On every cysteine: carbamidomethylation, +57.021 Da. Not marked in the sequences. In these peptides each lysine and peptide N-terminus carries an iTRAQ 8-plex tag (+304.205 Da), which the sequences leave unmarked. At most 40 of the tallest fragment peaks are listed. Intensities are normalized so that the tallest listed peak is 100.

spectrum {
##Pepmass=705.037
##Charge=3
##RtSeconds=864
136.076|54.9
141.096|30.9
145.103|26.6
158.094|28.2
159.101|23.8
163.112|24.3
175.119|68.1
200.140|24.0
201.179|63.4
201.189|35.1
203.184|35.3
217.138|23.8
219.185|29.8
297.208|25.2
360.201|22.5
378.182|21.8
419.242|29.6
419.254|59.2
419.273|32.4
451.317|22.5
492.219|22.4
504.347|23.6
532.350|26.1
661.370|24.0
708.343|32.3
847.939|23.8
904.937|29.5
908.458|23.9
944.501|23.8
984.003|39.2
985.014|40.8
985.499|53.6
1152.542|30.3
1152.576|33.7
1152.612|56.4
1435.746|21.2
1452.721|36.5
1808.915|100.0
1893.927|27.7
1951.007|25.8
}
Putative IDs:
* NIEGSRPFTVQANYGR, probability 90%
Modified residues: only the fixed ones
Molecular formula: C85[13C]7H145N28[15N]O28
Calculated mass: 2112.1019 Da
Intensity explained: 37%
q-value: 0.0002
Peak identities:
| m/z | ion |
|---|---|
| 136.076 | immonium Y |
| 158.094 | y1-NH3 |
| 175.119 | y1 |
| 378.182 | y3-NH3 |
| 419.254 | b1 |
| 492.219 | y4-NH3 |
| 504.347 | a2 |
| 532.350 | b2 |
| 661.370 | b3 |
| 708.343 | y6 |
| 847.939 | y15^2+ |
| 908.458 | y8 |
| 944.501 | b6-NH3 |
| 1152.576 | y10 |
| 1452.721 | y13 |

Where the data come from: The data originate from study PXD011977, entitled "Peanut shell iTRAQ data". organism=Arachis hypogaea. The sample: run type: fraction series; material: shell; extract: high-pH reversed-phase peptide fraction; itraq channels: mixed treatment conditions. The sample was digested using trypsin. MS/MS acquired on TripleTOF 5600.